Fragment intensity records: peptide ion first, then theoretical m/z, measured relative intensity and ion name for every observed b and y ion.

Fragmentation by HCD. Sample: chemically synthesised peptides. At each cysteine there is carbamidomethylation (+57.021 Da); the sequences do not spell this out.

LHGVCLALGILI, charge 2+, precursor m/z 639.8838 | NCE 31
[132.102,7] y1;
[245.186,44] y2;
[251.150,4] b2;
[308.172,2] b3;
[340.681,1] b6++;
[376.200,6] b7++;
[407.240,3] b4;
[432.742,6] b8++;
[461.252,15] b9++;
[517.794,2] b10++;
[567.271,4] b5;
[574.336,1] b11++;
[680.355,9] b6;
[751.392,26] b7;
[864.476,16] b8;
[921.497,100] b9;
[1034.582,54] b10;
[1147.666,4] b11

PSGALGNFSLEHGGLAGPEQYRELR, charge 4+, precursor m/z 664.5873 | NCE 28
[175.119,5] y1;
[185.092,24] b2;
[242.114,12] b3;
[288.203,21] y2;
[313.151,30] b4;
[426.235,14] b5;
[432.738,5] y6++;
[528.274,25] y14+++;
[545.786,2] y8++;
[571.289,6] y15+++;
[574.296,7] y9++;
[597.299,4] b7;
[605.796,6] b12++;
[608.983,3] y16+++;
[609.815,9] y10++;
[634.307,3] b13++;
[637.994,8] y17+++;
[662.818,1] b14++;
[666.357,4] y11++;
[687.017,12] y18+++;
[694.868,13] y12++;
[719.360,6] b15++;
[723.378,55] y13++;
[725.031,12] y19+++;
[744.038,76] y20+++;
[744.367,100] b8;
[781.733,53] y21+++;
[783.389,3] b17++;
[790.049,7] b23+++;
[791.908,40] y14++;
[805.412,12] y22+++;
[824.419,48] y23+++;
[827.743,1] b24+++;
[831.400,3] b9;
[853.430,48] y24+++;
[856.429,23] y15++;
[896.437,1] b19++;
[912.971,11] y16++;
[944.484,1] b10;
[956.487,24] y17++;
[1030.021,11] y18++;
[1073.526,5] b11;
[1087.043,9] y19++;
[1115.554,19] y20++;
[1172.096,2] y21++

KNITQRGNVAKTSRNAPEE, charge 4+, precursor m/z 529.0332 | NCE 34
[148.060,100] y1;
[243.145,7] b2;
[277.103,4] y2;
[356.229,5] b3;
[361.540,1] b10+++;
[371.222,2] b6++;
[374.156,28] y3;
[437.921,4] b12+++;
[456.754,14] b8++;
[506.288,22] b9++;
[516.259,8] y9++;
[518.966,3] b14+++;
[541.807,24] b10++;
[556.980,14] b15+++;
[580.659,94] b16+++;
[586.634,10] y16+++;
[605.854,13] b11++;
[613.010,11] b17+++;
[624.329,13] y17+++;
[656.024,97] b18+++;
[662.344,41] y18+++;
[802.369,12] y7;
[870.485,8] b16++;
[879.448,8] y16++;
[903.417,22] y8;
[1031.512,5] y9;
[1082.607,4] b10

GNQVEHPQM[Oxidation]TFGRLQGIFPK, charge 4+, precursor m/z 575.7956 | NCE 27
[147.113,3] y1;
[172.072,31] b2;
[244.166,19] y2;
[300.130,23] b3;
[388.229,2] y10+++;
[391.234,5] y3;
[399.199,5] b4;
[508.306,9] y9++;
[545.961,32] y14+++;
[581.840,16] y10++;
[591.647,36] y15+++;
[632.364,20] y11++;
[634.661,77] y16+++;
[637.316,2] b17+++;
[667.684,100] y17+++;
[705.882,8] y12++;
[710.370,54] y18+++;
[818.437,51] y14++;
[886.967,3] y15++;
[951.488,3] y16++

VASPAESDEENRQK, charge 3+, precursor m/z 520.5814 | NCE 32
[147.113,31] y1;
[171.113,44] b2;
[258.145,22] b3;
[503.233,12] y8++;
[567.755,13] y9++;
[603.273,38] y10++;
[643.286,15] b12++;
[651.800,100] y11++;
[695.316,83] y12++;
[730.834,28] y13++;
[1005.460,12] y8

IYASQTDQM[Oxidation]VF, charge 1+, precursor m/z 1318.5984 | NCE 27
[265.155,8] y2;
[277.155,21] b2;
[348.192,20] b3;
[412.190,21] y3;
[435.224,10] b4;
[540.249,25] y4;
[563.282,25] b5;
[664.330,30] b6;
[756.323,28] y6;
[779.357,53] b7;
[884.382,18] y7;
[907.416,76] b8;
[971.414,22] y8;
[1042.451,19] y9;
[1054.451,100] b9;
[1153.519,54] b10;
[1205.514,4] y10

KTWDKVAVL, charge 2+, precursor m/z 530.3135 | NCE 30
[132.102,28] y1;
[230.150,26] b2;
[231.170,47] y2;
[302.207,4] y3;
[379.713,12] b6++;
[415.232,52] b7++;
[415.742,17] y7++;
[416.229,10] b3;
[464.766,100] b8++;
[529.371,15] y5;
[531.256,38] b4;
[644.398,15] y6;
[659.351,25] b5;
[758.420,40] b6;
[829.457,65] b7;
[830.477,65] y7;
[928.525,23] b8;
[931.525,41] y8

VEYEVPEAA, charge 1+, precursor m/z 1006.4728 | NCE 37
[161.092,4] y2;
[229.118,100] b2;
[290.135,7] y3;
[387.187,38] y4;
[392.182,51] b3;
[486.256,3] y5;
[521.224,14] b4

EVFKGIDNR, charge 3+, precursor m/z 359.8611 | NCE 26
[175.119,10] y1;
[202.598,3] y3++;
[229.118,2] b2;
[259.140,3] y4++;
[281.155,1] b5++;
[289.162,77] y2;
[351.698,48] y6++;
[404.189,96] y3;
[425.233,61] y7++;
[474.767,4] y8++;
[517.273,7] y4;
[561.303,8] b5;
[574.294,100] y5;
[702.389,5] y6

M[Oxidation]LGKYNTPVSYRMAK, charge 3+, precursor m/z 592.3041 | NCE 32
[147.113,25] y1;
[261.127,20] b2;
[378.197,9] y6++;
[412.702,7] b7++;
[446.243,5] b4;
[461.229,6] b8++;
[476.258,72] y8++;
[526.781,8] y9++;
[583.803,5] y10++;
[665.335,19] y11++;
[668.355,20] y5;
[723.349,19] b6;
[755.387,100] y6;
[757.893,56] y13++;
[814.435,10] y14++;
[824.397,67] b7;
[854.455,35] y7;
[951.508,85] y8;
[1166.599,6] y10

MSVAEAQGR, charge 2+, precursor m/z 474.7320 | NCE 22
[219.080,35] b2;
[232.140,7] y2;
[318.148,20] b3;
[360.199,11] y3;
[365.696,27] y7++;
[389.185,15] b4;
[409.212,7] y8++;
[431.236,33] y4;
[518.228,6] b5;
[560.279,52] y5;
[589.265,1] b6;
[631.316,100] y6;
[717.324,1] b7;
[730.384,53] y7;
[817.416,42] y8

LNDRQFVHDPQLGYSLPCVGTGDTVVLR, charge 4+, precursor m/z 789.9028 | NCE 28
[175.119,18] y1;
[288.203,8] y2;
[351.711,4] y6++;
[387.271,8] y3;
[486.340,6] y4;
[563.275,18] b9++;
[587.388,18] y5;
[611.802,6] b10++;
[637.332,60] y12++;
[675.831,39] b11++;
[702.414,14] y6;
[714.346,4] b18+++;
[732.373,36] b12++;
[747.369,5] b19+++;
[759.436,39] y7;
[760.884,30] b13++;
[774.389,6] b6;
[842.416,40] b14++;
[860.484,24] y8;
[873.458,18] b7;
[885.932,56] b15++;
[917.505,100] y9;
[942.474,46] b16++;
[1010.517,19] b8;
[1016.573,31] y10;
[1071.015,20] b18++;
[1120.549,6] b19++;
[1125.544,36] b9;
[1149.060,5] b20++;
[1176.604,9] y11;
[1222.596,4] b10;
[1273.657,22] y12